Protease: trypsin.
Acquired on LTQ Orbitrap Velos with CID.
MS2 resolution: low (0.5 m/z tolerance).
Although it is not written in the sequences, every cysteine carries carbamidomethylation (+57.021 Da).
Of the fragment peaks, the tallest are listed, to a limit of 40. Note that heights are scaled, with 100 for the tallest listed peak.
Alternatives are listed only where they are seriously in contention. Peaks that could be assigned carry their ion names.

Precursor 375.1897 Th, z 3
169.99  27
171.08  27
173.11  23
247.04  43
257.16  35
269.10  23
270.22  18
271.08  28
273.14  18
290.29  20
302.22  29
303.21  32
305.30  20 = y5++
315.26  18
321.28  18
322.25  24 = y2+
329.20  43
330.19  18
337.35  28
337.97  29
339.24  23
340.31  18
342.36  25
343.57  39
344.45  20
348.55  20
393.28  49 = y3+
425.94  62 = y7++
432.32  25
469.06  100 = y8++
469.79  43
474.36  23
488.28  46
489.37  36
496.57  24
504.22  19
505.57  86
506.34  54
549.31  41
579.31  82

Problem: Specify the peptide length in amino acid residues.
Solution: A total of 9 residues.

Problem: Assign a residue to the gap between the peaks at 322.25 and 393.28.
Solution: A residue mass of 71.04, that of alanine (A), matches the observed gap of 71.03.

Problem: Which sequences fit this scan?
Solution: {"WSLQSEAHR(+10.01)": 0.99}

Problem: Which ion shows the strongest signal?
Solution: Peak m/z 469.06 -> y8++: the last 8 residues (SLQSEAHR), charge 2+.

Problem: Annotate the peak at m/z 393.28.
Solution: The ion y3+ gives the peak at m/z 393.28; it corresponds to the last 3 residues (AHR), charge 1+.

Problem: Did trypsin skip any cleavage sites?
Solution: Missed cleavages: none.